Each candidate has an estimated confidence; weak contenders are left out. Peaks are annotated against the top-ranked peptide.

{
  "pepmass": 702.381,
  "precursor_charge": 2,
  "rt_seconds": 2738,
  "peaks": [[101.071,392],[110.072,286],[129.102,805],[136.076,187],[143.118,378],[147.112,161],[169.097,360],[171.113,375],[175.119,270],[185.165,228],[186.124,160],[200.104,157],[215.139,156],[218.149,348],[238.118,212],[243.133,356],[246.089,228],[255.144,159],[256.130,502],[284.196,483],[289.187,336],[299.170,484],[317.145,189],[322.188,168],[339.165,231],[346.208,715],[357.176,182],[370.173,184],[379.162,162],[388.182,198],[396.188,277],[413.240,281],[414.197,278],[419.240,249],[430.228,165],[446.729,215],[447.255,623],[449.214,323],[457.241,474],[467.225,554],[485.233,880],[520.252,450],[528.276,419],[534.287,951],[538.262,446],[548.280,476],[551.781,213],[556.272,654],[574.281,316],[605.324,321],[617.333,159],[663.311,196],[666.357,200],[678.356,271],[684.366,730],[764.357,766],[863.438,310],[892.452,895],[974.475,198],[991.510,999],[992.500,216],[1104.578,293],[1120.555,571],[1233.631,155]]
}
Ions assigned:
y8: 991.510
y7: 892.452
y6: 764.357
y9: 1120.555
b3: 284.196
y4: 548.280
a2: 143.118
b2: 171.113
b4: 413.240
y1: 175.119
y3: 419.240
y7++: 446.729
y9-H2O++: 551.781
y8-NH3: 974.475
y5: 663.311
y10++: 617.333
y2-NH3: 255.144
y10: 1233.631
Match: GLIEVKTDEFPR (confidence 0.99)
Modified residues: none
Calculated monoisotopic mass: 1402.7456 Da
Intensity explained: 30%
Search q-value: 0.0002
Organism: Homo sapiens
Precursor neutral mass: 1402.747 Da
Order taken from the database: G1-L2, F10-P11

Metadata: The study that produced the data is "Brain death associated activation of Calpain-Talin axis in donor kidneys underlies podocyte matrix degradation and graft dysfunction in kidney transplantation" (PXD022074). This one is from Homo sapiens. Recorded for this sample: run type: fraction series; material: kidney cortex biopsy, pooled; fraction: gel slice 16. The peptides result from digestion with trypsin. The measurements were made on Q Exactive HF.